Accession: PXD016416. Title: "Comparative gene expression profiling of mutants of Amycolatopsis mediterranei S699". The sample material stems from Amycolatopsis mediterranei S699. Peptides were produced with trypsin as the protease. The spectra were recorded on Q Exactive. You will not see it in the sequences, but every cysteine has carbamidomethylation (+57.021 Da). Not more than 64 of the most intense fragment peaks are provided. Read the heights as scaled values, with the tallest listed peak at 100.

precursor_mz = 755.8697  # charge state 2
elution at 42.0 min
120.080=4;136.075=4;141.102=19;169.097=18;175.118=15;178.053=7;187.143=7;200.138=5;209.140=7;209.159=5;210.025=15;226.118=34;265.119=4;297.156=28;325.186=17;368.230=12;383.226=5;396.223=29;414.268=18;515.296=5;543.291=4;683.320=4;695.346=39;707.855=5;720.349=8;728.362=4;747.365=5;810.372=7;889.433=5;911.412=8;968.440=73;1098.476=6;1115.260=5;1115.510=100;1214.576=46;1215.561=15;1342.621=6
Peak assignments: y1+ = 175.118; y6+ = 695.346; y7+ = 810.372; y8+ = 911.412; y9+ = 968.440; y10+ = 1115.510; y11+ = 1214.576; y13++ = 720.349; b2+ = 169.097; b3+ = 297.156; b4+ = 396.223; b5+ = 543.291; y10-NH3+ = 1098.476; a2+ = 141.102; a4+ = 368.230; a5+ = 515.296; internal PQ = 226.118; internal YT = 265.119; internal PQV = 325.186; immonium F = 120.080; immonium Y = 136.075
Putative peptide: APQVFGTDGQYTAR, 99%
Modified residues: none
Chemical formula: C66H99N19O22
Monoisotopic mass: 1509.7212 Da
Precursor mass error: +2.4 ppm
Share of listed intensity explained: 80%
Bond coverage: 9 of 13
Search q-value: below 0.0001
Neutral mass: 1509.725 Da